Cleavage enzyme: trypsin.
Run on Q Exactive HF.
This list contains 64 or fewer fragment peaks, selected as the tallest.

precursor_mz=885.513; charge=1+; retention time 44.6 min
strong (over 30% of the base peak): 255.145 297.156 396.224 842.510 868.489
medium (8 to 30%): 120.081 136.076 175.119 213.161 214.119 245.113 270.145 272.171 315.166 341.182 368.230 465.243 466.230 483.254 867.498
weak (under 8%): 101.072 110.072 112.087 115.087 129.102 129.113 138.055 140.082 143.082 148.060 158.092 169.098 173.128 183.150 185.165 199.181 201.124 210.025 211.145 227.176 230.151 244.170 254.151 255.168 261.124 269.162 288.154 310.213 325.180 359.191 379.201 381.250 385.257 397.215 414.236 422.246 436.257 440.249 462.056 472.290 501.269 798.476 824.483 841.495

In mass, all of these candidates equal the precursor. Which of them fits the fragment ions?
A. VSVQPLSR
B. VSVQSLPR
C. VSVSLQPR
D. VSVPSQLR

Result: B, VSVQSLPR. Match counts for b and y ions: 3 for A, 6 for B, 2 for C and 1 for D.

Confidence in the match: 95%
Peak assignments: {"175.119": "y1", "272.171": "y2", "385.257": "y3", "472.290": "y4", "414.236": "b4", "501.269": "b5", "396.224": "b4-18", "483.254": "b5-18", "867.498": "parent-18", "868.489": "parent-17", "297.156": "internal SVQ-18", "315.166": "internal SVQ", "101.072": "Q immonium", "112.087": "R-17 immonium", "129.113": "R immonium"}